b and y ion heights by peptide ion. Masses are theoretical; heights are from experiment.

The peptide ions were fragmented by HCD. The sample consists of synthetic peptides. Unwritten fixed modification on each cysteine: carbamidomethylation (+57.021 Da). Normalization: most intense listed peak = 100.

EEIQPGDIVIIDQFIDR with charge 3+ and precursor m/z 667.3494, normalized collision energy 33
picco 175.119: 34 [y1]
picco 259.092: 23 [b2]
picco 290.146: 12 [y2]
picco 372.177: 7 [b3]
picco 403.230: 16 [y3]
picco 500.235: 18 [b4]
picco 550.298: 26 [y4]
picco 678.357: 49 [y5]
picco 769.336: 17 [b7]
picco 793.384: 100 [y6]
picco 882.420: 33 [b8]
picco 906.468: 92 [y7]
picco 981.489: 21 [b9]
picco 1019.552: 73 [y8]
picco 1094.573: 5 [b10]
picco 1118.620: 19 [y9]
picco 1231.704: 2 [y10]
picco 1403.753: 1 [y12]
picco 1500.806: 2 [y13]

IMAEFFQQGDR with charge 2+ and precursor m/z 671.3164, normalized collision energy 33
picco 175.119: 28 [y1]
picco 245.132: 35 [b2]
picco 290.146: 3 [y2]
picco 316.169: 10 [b3]
picco 347.167: 9 [y3]
picco 445.212: 3 [b4]
picco 475.226: 10 [y4]
picco 603.284: 16 [y5]
picco 750.353: 33 [y6]
picco 897.421: 47 [y7]
picco 1026.464: 32 [y8]
picco 1097.501: 100 [y9]
picco 1228.542: 19 [y10]

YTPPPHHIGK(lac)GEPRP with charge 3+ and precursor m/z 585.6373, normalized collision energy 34
picco 116.071: 2 [y1]
picco 265.118: 15 [b2]
picco 272.172: 5 [y2]
picco 369.224: 51 [y3]
picco 498.267: 9 [y4]
picco 531.788: 15 [y9^2]
picco 555.289: 10 [y5]
picco 600.318: 32 [y10^2]
picco 600.812: 19 [b10^2]
picco 648.844: 47 [y11^2]
picco 697.370: 100 [y12^2]
picco 745.897: 40 [y13^2]
picco 755.405: 4 [y6]
picco 812.426: 41 [y7]
picco 925.510: 21 [y8]
picco 1062.569: 24 [y9]
picco 1199.628: 5 [y10]
picco 1200.616: 2 [b10]
picco 1296.681: 19 [y11]
picco 1393.734: 4 [y12]

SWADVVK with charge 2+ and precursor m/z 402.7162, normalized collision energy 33
picco 147.113: 63 [y1]
picco 246.181: 51 [y2]
picco 274.119: 31 [b2]
picco 345.156: 1 [b3]
picco 345.250: 26 [y3]
picco 460.183: 2 [b4]
picco 460.277: 18 [y4]
picco 531.314: 100 [y5]
picco 717.393: 7 [y6]

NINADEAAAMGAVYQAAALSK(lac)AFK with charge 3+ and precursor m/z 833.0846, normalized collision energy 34
picco 147.113: 20 [y1]
picco 183.113: 10 [y3^2]
picco 228.134: 49 [b2]
picco 294.181: 26 [y2]
picco 342.177: 23 [b3]
picco 365.218: 34 [y3]
picco 383.229: 11 [y6^2]
picco 413.214: 9 [b4]
picco 454.266: 4 [y8^2]
picco 528.241: 6 [b5]
picco 565.334: 34 [y4]
picco 652.366: 78 [y5]
picco 657.284: 7 [b6]
picco 728.321: 13 [b7]
picco 765.451: 49 [y6]
picco 799.358: 18 [b8]
picco 836.488: 55 [y7]
picco 870.395: 40 [b9]
picco 907.525: 94 [y8]
picco 978.562: 100 [y9]
picco 1001.436: 21 [b10]
picco 1058.457: 17 [b11]
picco 1106.620: 37 [y10]
picco 1129.494: 24 [b12]
picco 1228.563: 10 [b13]
picco 1269.684: 58 [y11]
picco 1368.752: 16 [y12]
picco 1496.811: 12 [y14]

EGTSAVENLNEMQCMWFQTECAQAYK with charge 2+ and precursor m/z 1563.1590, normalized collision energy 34
picco 310.176: 41 [y2]
picco 381.213: 100 [y3]
picco 509.272: 39 [y4]
picco 740.340: 46 [y6]
picco 869.382: 42 [y7]
picco 970.430: 57 [y8]
picco 1098.488: 40 [y9]
picco 1245.557: 64 [y10]
picco 1563.641: 56 [b14]

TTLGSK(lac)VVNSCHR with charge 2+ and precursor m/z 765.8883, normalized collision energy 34
picco 175.119: 100 [y1]
picco 203.103: 79 [b2]
picco 312.178: 35 [y2]
picco 316.187: 16 [b3]
picco 373.208: 14 [b4]
picco 608.299: 19 [y10^2]
picco 660.356: 10 [b6]
picco 759.425: 9 [b7]
picco 1215.590: 82 [y10]

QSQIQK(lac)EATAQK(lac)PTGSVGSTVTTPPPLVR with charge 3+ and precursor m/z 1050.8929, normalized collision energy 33
picco 175.119: 44 [y1]
picco 344.156: 9 [b3]
picco 457.241: 18 [b4]
picco 581.377: 8 [y5]
picco 585.299: 11 [b5]
picco 678.430: 100 [y6]
picco 779.477: 18 [y7]
picco 833.462: 8 [y17^2]
picco 880.525: 51 [y8]
picco 914.458: 12 [b7]
picco 979.594: 18 [y9]
picco 1080.641: 12 [y10]
picco 1167.673: 7 [y11]
picco 1224.695: 33 [y12]
picco 1285.638: 9 [b11]
picco 1285.651: 9 [b24^2]
picco 1665.917: 17 [y17]

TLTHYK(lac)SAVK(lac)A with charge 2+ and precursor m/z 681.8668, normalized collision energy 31
picco 215.139: 4 [b2]
picco 290.171: 100 [y2]
picco 374.216: 1 [y6^2]
picco 389.239: 7 [y3]
picco 408.716: 1 [b6^2]
picco 452.232: 2 [b7^2]
picco 453.246: 10 [b4]
picco 460.277: 1 [y4]
picco 487.751: 1 [b8^2]
picco 537.285: 1 [b9^2]
picco 616.309: 17 [b5]
picco 637.343: 1 [b10^2]
picco 816.425: 25 [b6]
picco 903.457: 10 [b7]
picco 910.488: 1 [y7]
picco 974.494: 32 [b8]
picco 1073.563: 47 [b9]
picco 1273.679: 1 [b10]

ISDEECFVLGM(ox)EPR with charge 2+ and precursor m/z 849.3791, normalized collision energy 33
picco 175.119: 30 [y1]
picco 201.123: 14 [b2]
picco 272.172: 74 [y2]
picco 316.150: 19 [b3]
picco 401.214: 8 [y3]
picco 445.193: 12 [b4]
picco 548.250: 8 [y4]
picco 574.235: 7 [b5]
picco 605.271: 100 [y5]
picco 718.355: 95 [y6]
picco 817.424: 56 [y7]
picco 964.492: 45 [y8]

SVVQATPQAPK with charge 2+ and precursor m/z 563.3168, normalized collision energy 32
picco 147.113: 21 [y1]
picco 187.108: 100 [b2]
picco 244.166: 36 [y2]
picco 270.661: 3 [y5^2]
picco 286.176: 17 [b3]
picco 315.203: 14 [y3]
picco 414.235: 5 [b4]
picco 420.732: 15 [y8^2]
picco 470.267: 9 [y9^2]
picco 540.314: 51 [y5]
picco 641.362: 36 [y6]
picco 683.372: 1 [b7]
picco 712.399: 93 [y7]
picco 840.457: 44 [y8]
picco 939.526: 27 [y9]

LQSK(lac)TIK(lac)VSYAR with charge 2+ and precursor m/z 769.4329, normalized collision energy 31
picco 175.119: 19 [y1]
picco 242.150: 96 [b2]
picco 246.156: 14 [y2]
picco 329.182: 19 [b3]
picco 409.219: 13 [y3]
picco 454.764: 1 [y7^2]
picco 496.251: 62 [y4]
picco 529.298: 4 [b4]
picco 565.327: 1 [b9^2]
picco 595.320: 54 [y5]
picco 605.346: 1 [y9^2]
picco 630.346: 4 [b5]
picco 648.862: 3 [y10^2]
picco 712.891: 1 [y11^2]
picco 795.436: 72 [y6]
picco 908.520: 39 [y7]
picco 943.546: 2 [b7]
picco 1009.568: 80 [y8]
picco 1042.614: 1 [b8]
picco 1209.684: 21 [y9]
picco 1296.716: 100 [y10]
picco 1363.747: 1 [b11]
picco 1424.774: 1 [y11]

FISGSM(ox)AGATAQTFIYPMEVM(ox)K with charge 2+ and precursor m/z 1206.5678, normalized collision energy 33
picco 147.113: 7 [y1]
picco 261.160: 7 [b2]
picco 294.148: 29 [y2]
picco 393.217: 19 [y3]
picco 522.259: 11 [y4]
picco 750.352: 100 [y6]
picco 913.416: 50 [y7]
picco 1026.500: 8 [y8]
picco 1173.568: 9 [y9]
picco 1274.616: 7 [y10]
picco 1402.675: 7 [y11]
picco 1574.759: 9 [y13]
picco 1645.796: 6 [y14]
picco 1702.818: 10 [y15]

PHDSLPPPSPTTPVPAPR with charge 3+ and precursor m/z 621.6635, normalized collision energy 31
picco 172.108: 3 [y3^2]
picco 175.119: 52 [y1]
picco 220.634: 3 [y4^2]
picco 235.119: 35 [b2]
picco 272.172: 51 [y2]
picco 275.635: 1 [b5^2]
picco 318.695: 7 [y6^2]
picco 324.161: 47 [b6^2]
picco 350.146: 9 [b3]
picco 369.219: 13 [y7^2]
picco 372.687: 16 [b7^2]
picco 421.214: 7 [b8^2]
picco 437.178: 18 [b4]
picco 440.262: 43 [y4]
picco 464.730: 4 [b9^2]
picco 468.269: 8 [y9^2]
picco 539.330: 11 [y5]
picco 550.262: 52 [b5]
picco 560.311: 3 [y11^2]
picco 608.838: 13 [y12^2]
picco 636.383: 100 [y6]
picco 647.315: 38 [b6]
picco 657.364: 18 [y13^2]
picco 712.364: 1 [b14^2]
picco 737.430: 18 [y7]
picco 744.367: 2 [b7]
picco 757.422: 13 [y15^2]
picco 838.478: 14 [y8]
picco 841.420: 11 [b8]
picco 928.452: 22 [b9]
picco 935.531: 43 [y9]
picco 1022.563: 4 [y10]
picco 1119.616: 18 [y11]
picco 1126.553: 1 [b11]
picco 1216.668: 3 [y12]